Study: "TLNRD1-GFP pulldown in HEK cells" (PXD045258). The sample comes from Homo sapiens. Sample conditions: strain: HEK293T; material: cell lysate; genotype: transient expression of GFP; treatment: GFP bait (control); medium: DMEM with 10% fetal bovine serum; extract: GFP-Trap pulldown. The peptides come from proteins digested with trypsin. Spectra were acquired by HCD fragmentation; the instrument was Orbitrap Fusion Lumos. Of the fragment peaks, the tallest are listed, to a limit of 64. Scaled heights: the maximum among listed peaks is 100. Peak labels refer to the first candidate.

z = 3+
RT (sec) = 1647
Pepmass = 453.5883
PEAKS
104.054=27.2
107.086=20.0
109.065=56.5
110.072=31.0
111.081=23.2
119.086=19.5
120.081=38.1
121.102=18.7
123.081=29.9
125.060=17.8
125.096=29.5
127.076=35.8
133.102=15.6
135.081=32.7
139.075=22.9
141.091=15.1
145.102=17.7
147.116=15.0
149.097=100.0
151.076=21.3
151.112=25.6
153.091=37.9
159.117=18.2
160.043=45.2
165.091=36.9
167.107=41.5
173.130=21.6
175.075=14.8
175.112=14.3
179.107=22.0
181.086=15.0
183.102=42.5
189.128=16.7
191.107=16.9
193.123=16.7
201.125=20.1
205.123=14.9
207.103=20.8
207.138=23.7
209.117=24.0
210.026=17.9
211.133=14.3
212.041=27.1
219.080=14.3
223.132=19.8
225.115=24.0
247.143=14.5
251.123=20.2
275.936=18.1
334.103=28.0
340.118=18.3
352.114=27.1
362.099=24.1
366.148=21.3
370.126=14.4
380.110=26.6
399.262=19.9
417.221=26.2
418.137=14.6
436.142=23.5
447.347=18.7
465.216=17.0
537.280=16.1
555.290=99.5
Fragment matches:
555.290  y5
120.081  Imm-F
110.072  Imm-H
104.054  Imm-M
173.130  a2
201.125  b2
537.280  y5-H2O
Match: LSMFVLLPSHSK (confidence 0.60)
Precursor neutral mass: 1357.743 Da